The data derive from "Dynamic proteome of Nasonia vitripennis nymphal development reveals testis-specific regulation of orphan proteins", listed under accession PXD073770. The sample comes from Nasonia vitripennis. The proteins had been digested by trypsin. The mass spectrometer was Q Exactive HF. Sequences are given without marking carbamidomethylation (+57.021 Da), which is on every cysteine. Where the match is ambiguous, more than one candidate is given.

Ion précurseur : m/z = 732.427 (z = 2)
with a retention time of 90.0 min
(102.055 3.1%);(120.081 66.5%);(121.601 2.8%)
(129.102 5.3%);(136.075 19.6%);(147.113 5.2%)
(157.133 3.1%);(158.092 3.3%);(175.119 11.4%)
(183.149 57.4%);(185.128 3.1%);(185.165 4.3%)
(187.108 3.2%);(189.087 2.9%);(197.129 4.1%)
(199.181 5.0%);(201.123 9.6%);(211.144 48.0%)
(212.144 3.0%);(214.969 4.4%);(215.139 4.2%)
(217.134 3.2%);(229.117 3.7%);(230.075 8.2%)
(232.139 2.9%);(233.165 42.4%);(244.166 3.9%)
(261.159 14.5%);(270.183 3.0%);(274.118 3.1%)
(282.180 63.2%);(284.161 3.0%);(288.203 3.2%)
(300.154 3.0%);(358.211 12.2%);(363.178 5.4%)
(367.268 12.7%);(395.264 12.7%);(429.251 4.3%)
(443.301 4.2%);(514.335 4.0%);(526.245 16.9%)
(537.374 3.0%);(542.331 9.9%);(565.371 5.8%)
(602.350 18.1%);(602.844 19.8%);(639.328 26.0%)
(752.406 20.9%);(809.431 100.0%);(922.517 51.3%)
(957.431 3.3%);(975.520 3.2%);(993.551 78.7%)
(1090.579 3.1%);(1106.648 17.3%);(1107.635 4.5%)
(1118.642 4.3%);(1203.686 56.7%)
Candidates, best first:
#1 FLPLALGLIYMGR, firm
Modifications: none; Monoisotopic mass: 1462.8370 Da; Bonds covered: 11 of 12; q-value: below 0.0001; Protein match: 26S proteasome non-ATPase regulatory subunit 2 (A0A7M7G7S1); Protein positions: 527-539; Stretches of unproven order: F1-L2
Fragment ions: 120.081 -> immonium F, 136.075 -> immonium Y, 157.133 -> LA-CO internal, 158.092 -> y1-NH3, 175.119 -> y1, 183.149 -> LP-CO internal, 185.128 -> LA internal, 211.144 -> LP internal, 232.139 -> y2, 233.165 -> a2, 261.159 -> b2, 282.180 -> PLA internal, 358.211 -> b3, 363.178 -> y3, 395.264 -> LPLA internal, 514.335 -> a5, 526.245 -> y4, 542.331 -> b5, 565.371 -> PLALGL internal, 602.350 -> y11++, 639.328 -> y5, 752.406 -> y6, 809.431 -> y7, 922.517 -> y8, 993.551 -> y9, 1106.648 -> y10, 1203.686 -> y11